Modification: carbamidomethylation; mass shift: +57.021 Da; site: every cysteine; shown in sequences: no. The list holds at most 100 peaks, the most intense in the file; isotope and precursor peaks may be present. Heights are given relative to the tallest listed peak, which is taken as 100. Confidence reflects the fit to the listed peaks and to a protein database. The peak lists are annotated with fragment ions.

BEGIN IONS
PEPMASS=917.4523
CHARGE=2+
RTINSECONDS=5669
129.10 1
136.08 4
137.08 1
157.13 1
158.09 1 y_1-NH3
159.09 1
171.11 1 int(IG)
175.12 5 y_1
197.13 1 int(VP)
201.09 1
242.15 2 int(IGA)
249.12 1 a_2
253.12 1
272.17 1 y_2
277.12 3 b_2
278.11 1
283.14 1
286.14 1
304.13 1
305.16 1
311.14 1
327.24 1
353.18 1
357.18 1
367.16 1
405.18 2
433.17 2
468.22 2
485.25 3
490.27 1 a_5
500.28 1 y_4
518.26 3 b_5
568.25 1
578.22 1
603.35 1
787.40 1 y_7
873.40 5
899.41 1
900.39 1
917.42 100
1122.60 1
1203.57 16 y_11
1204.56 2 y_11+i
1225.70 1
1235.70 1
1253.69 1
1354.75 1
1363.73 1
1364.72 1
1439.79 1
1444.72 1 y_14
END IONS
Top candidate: FEIGAIPGFDATDEVPR
How sure: 0.99
Calculated monoisotopic mass: 1832.8945 Da | Precursor mass error: -2.4 ppm | Intensity explained: 21% | Bond coverage: 8 of 16 | Precursor neutral mass: 1832.890 Da | Order taken from the database: F1-E2, G4-A5, P7-D10, A11-D13, E14-V15

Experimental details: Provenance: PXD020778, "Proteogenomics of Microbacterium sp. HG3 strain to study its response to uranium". Sample organism: Microbacterium sp. Recorded for this sample: strain: HG3. The proteins were cleaved with trypsin. MS instrument: Q Exactive HF.